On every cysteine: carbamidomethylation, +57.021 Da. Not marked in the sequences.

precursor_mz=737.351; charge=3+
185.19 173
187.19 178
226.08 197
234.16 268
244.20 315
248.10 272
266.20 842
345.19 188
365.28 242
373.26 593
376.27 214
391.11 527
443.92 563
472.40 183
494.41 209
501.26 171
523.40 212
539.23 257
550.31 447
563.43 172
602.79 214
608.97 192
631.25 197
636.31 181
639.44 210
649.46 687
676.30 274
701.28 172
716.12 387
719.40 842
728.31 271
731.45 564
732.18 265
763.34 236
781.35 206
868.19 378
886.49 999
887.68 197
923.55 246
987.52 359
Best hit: GAHVNAVNQN(deam)GCTPLHYAASK 0.95
PTMs: deamidation on N10 | Molecular formula: C93H144N30O31S | Calculated mass: 2209.0334 Da | Share of listed intensity explained: 59% | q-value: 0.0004 | Protein match: 26S proteasome non-ATPase regulatory subunit 10 (Psmd10, Q9Z2X2) | Protein positions: 96-116 | Organism: Mus musculus | Order not shown by the fragments: G1-H3, N5-A6, Q9-N10, G11-C12, P14-L15, S20-K21
Peak assignments:
mz,ion
234.16,y2
376.27,y4
539.23,y5
676.30,y6
886.49,y8
443.92,y8++
987.52,y9
494.41,y9++
602.79,y11++
781.35,y14++
923.55,y17++
266.20,b3
365.28,b4
550.31,b6
649.46,b7
763.34,b8
636.31,b18+++
248.10,b3-H2O
631.25,b7-H2O
523.40,b11-H2O++
731.45,parent-H2O+++
887.68,y8 13C

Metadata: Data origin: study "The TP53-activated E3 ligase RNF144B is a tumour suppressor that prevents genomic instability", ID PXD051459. The sample under study is from Mus musculus. Experimental condition: material: oncogene-expressing (E1A, HRas G12V) mouse embryonic fibroblasts; genotype: Rnf144b knockdown (shRNA); medium: DMEM with 10% FBS. Cleavage enzyme: trypsin. The fragmentation method was HCD, and the measurements were made on Orbitrap Eclipse. The fragment scans are low resolution (about ±0.5 m/z).